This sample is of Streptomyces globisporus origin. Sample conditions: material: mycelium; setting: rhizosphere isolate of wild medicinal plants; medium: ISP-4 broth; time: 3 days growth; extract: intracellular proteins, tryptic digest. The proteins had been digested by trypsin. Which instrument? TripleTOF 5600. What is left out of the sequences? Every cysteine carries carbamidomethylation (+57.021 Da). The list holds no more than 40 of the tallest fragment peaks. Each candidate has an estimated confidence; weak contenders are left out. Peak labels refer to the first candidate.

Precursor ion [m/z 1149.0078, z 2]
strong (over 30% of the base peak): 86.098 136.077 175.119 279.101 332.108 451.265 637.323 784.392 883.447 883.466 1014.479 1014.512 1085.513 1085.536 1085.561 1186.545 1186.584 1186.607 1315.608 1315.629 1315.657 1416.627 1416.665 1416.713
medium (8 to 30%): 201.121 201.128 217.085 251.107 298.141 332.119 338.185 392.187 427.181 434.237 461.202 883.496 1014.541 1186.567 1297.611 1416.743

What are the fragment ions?
175.119 y1, 338.185 y2, 451.265 y3, 637.323 y5, 784.392 y6, 883.466 y7, 1014.512 y8, 1085.536 y9, 1186.584 y10, 1315.629 y11, 1416.665 y12, 279.101 b2, 392.187 b3, 434.237 y3-NH3, 1297.611 y11-H2O, 461.202 b4-H2O, 251.107 a2, 201.121 LS internal, 332.108 SED internal, 86.098 Imm-L/I, 136.077 Imm-Y

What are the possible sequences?
YDLSEDASTETAMVFGELYR (0.99)

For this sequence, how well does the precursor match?
With a calculated m/z of 1149.0175, the error comes to -8.5 ppm.